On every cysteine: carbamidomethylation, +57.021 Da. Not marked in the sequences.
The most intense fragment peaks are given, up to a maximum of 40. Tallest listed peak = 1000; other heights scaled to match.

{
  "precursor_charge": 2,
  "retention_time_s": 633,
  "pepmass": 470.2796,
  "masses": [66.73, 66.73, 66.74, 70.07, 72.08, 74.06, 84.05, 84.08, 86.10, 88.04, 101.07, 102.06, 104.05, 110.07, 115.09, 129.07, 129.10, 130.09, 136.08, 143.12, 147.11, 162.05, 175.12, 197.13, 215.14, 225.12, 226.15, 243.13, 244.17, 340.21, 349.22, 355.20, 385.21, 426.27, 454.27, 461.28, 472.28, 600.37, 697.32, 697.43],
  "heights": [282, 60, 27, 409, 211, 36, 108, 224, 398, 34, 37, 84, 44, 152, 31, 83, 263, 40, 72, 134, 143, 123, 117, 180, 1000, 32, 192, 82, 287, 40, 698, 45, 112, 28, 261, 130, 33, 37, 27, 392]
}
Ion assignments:
215.14  a2
349.22  y6++
70.07  Imm-P
86.10  Imm-L/I
697.43  y6
244.17  y2
129.10  y1-H2O
454.27  y4-H2O
84.08  Imm-K-NH3
72.08  Imm-V
226.15  y2-H2O
197.13  internal-VP
147.11  y1
461.28  precursor-H2O++
84.05  Imm-E-H2O
102.06  a1
243.13  b2
355.20  internal-PKE
340.21  y6-H2O++
130.09  y1-NH3
600.37  y5
472.28  y4
225.12  b2-H2O
Putative peptide: EIPKEVPK [firm, 99%]
Bond coverage: 5 of 7
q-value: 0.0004
Protein match: TonB protein (MXAN_1449, Q1DCB7)
Location: 94-101
Taxon: Myxococcus xanthus
Observed mass: 938.545 Da
Order not fixed by the main ion series: E1-I2, E5-V6

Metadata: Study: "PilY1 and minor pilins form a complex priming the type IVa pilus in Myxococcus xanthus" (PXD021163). The sample was obtained from Myxococcus xanthus DK 1622. The sample: strain: DK1622 derivative. Digestion enzyme: trypsin. MS/MS acquired on Q Exactive.